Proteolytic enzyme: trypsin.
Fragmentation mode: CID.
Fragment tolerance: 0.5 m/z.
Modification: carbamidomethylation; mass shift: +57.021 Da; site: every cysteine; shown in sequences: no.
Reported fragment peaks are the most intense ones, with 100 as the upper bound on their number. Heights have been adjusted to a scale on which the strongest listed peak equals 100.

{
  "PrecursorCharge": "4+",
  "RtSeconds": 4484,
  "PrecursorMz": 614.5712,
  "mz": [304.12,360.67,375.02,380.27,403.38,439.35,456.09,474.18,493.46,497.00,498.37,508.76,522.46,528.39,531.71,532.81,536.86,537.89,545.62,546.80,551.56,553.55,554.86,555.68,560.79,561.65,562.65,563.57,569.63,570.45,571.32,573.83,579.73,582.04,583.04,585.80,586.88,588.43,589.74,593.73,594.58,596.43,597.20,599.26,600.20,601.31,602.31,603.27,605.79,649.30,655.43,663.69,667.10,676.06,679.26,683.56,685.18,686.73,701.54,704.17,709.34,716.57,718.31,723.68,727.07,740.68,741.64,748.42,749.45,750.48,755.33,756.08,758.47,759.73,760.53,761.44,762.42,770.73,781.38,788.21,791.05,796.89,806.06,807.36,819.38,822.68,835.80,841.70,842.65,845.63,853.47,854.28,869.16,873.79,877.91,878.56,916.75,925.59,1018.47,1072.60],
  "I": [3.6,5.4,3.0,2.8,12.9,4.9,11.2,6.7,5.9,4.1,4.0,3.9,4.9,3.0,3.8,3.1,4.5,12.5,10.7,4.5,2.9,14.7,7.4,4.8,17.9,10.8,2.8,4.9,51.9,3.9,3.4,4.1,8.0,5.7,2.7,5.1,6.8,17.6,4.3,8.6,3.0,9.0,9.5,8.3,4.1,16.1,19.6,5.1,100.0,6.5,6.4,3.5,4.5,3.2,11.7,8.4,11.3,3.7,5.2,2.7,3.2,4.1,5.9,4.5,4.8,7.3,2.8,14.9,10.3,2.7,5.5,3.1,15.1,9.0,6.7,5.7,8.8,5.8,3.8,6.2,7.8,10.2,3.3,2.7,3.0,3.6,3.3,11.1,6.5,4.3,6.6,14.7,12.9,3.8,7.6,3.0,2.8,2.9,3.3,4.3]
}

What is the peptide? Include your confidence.
* KLAHEINADLIM(ox)SGTSGLNAVER | very high

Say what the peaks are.
y3+	403.38
y5+	588.43
y6+	701.54
y7+	758.47
y8+	845.63
b10++	553.55
b20+++	685.18
b17-H2O++	869.16
b12++ or y6-H2O+	683.56